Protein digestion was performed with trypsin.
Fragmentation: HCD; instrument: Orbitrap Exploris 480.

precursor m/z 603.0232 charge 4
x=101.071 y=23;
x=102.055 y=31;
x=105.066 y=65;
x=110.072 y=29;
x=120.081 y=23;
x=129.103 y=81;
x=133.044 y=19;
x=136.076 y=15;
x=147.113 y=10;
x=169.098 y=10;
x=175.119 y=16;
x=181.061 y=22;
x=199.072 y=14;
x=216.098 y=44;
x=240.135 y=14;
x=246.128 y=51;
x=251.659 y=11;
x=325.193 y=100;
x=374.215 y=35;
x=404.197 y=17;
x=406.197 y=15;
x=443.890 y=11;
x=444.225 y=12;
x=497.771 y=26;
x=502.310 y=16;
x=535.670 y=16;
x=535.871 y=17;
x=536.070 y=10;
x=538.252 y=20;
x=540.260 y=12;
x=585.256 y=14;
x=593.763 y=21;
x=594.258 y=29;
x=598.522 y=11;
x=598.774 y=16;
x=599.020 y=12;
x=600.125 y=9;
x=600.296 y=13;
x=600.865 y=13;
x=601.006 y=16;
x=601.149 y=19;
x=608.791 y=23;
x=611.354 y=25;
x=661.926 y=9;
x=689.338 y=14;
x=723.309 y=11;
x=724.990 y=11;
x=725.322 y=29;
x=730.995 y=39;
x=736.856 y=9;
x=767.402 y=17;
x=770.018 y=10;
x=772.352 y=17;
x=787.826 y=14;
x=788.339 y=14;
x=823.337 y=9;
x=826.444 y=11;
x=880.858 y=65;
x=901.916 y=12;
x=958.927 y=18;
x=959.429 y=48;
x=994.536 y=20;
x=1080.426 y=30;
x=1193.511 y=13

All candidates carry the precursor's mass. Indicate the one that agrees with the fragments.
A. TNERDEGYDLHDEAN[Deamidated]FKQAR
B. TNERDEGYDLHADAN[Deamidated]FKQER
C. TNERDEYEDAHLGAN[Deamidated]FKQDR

A, which is TNERDEGYDLHDEAN[Deamidated]FKQAR. Matched ions (b and y): 17 for A, 9 for B and 3 for C.

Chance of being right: 0.99
Peak assignments: 175.119 (y1); 374.215 (y3); 502.310 (y4); 251.659 (y4²⁺); 325.193 (y5²⁺); 540.260 (y9²⁺); 608.791 (y10²⁺); 406.197 (y10³⁺); 443.890 (y11³⁺); 770.018 (y19³⁺); 216.098 (b2); 1080.426 (b9); 1193.511 (b10); 723.309 (b12²⁺); 787.826 (b13²⁺); 823.337 (b14²⁺); 880.858 (b15²⁺); 199.072 (b2-NH3); 598.522 (p-H2O⁴⁺); 101.071 (immonium Q); 102.055 (immonium E); 110.072 (immonium H); 120.081 (immonium F); 136.076 (immonium Y); 444.225 (y11³⁺ M+1); 598.774 (p-H2O⁴⁺ M+1); 599.020 (p-H2O⁴⁺ M+2)